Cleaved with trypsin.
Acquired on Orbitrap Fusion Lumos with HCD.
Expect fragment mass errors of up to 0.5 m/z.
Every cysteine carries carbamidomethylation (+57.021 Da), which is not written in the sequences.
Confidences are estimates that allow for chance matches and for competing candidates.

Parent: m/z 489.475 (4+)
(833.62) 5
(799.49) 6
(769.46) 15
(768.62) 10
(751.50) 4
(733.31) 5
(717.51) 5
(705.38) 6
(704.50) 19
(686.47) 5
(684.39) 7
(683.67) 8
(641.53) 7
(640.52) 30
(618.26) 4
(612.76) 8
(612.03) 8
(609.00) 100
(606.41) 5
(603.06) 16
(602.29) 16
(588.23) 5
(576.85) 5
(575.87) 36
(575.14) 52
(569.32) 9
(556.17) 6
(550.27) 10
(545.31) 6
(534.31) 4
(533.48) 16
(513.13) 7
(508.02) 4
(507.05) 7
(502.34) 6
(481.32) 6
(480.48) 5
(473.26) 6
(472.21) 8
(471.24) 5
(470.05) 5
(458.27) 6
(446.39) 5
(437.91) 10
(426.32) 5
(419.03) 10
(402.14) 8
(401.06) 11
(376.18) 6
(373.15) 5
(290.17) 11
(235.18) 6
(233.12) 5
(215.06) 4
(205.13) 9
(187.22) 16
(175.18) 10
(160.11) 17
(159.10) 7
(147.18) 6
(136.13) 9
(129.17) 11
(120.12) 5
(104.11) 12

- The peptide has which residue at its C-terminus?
  Arginine, R.

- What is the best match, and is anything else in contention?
    MTGEEKEFEAIERDDR [0.99]

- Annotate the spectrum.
  imm. M (104.11); imm. F (120.12); y1 (175.18); a2 (205.13); b2 (233.12); y2 or b3 (290.17); b4-H2O (401.06); b4 (419.03); y7++ (437.91); y8++ (502.34); y14+++ (575.14); y9++ (575.87); y15+++ (609.00); y10++ (640.52); y11++ (704.50)